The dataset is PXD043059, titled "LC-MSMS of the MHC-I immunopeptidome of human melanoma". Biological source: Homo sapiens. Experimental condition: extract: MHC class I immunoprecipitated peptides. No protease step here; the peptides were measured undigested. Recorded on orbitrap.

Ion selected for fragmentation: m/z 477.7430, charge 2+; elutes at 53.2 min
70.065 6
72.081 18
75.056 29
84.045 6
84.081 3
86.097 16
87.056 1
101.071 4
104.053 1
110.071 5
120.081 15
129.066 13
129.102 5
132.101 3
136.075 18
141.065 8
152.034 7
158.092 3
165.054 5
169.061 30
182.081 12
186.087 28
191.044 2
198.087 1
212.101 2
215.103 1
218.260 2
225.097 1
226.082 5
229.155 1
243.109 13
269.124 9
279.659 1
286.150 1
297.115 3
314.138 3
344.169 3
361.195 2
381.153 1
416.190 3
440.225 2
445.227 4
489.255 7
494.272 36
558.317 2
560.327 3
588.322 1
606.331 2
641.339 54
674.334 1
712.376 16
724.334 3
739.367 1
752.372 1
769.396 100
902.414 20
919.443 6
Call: GQGAFGRVY
Conf.: 99%
Chemical formula: C43H63N13O12
Theoretical neutral mass: 953.4719 Da
Mass error: -0.5 ppm
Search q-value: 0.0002
Observed mass: 953.471 Da
Stretches of unproven order: G1-Q2, G6-R7
Fragment ions: immonium V (72.08) | immonium Q-NH3 (84.05) | immonium Q (101.07) | immonium F (120.08) | GA internal (129.07) | immonium Y (136.08) | a2 (158.09) | b2-NH3 (169.06) | y1 (182.08) | b2 (186.09) | b3-H2O (225.10) | b3-NH3 (226.08) | b3 (243.11) | b4-NH3 (297.12) | FGR internal (361.20) | y4 (494.27) | y5 (641.34) | b7 (674.33) | y6 (712.38) | y7-NH3 (752.37) | y7 (769.40)